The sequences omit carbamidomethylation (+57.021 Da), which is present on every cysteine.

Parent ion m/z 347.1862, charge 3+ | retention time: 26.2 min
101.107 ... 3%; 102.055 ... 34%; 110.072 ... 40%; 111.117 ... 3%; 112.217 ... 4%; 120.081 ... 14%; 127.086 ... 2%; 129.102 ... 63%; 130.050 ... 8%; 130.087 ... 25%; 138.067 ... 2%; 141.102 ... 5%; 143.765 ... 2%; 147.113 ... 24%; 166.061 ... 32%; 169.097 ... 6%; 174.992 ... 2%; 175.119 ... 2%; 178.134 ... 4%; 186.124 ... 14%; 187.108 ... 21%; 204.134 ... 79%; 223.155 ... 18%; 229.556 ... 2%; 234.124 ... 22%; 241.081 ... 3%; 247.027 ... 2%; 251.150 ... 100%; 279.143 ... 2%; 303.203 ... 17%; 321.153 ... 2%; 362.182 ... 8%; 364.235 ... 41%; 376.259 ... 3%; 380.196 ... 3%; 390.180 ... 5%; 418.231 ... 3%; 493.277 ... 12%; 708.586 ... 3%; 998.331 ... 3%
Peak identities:
| m/z | ion |
|---|---|
| 147.113 | y1 +K |
| 204.134 | y2 +G |
| 303.203 | y3 +V |
| 418.231 | y4 +D |
| 251.150 | b2 +IH |
| 364.235 | b3 +L |
| 493.277 | b4 +E |
| 129.102 | y1-H2O |
| 130.087 | y1-NH3 |
| 186.124 | y2-H2O |
| 187.108 | y2-NH3 |
| 223.155 | a2 |
| 362.182 | internal HLE-H2O |
| 380.196 | internal HLE |
| 101.107 | K immonium |
| 102.055 | E immonium |
| 110.072 | H immonium |
Best match: IHLEEDVGK
Certainty: 0.99
Could also be: none
Precursor error: +2.1 ppm
Explained intensity: 79%
Backbone bonds with an ion: 7 of 8
Residues the ladder does not order: I1-H2

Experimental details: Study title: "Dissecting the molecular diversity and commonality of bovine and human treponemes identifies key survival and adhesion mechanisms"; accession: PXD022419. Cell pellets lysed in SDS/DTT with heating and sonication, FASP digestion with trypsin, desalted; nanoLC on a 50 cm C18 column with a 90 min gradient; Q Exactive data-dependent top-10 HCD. Sample conditions: organism: Treponema pedis; material: cell pellet. For digestion, trypsin was used. Data were collected on Q Exactive.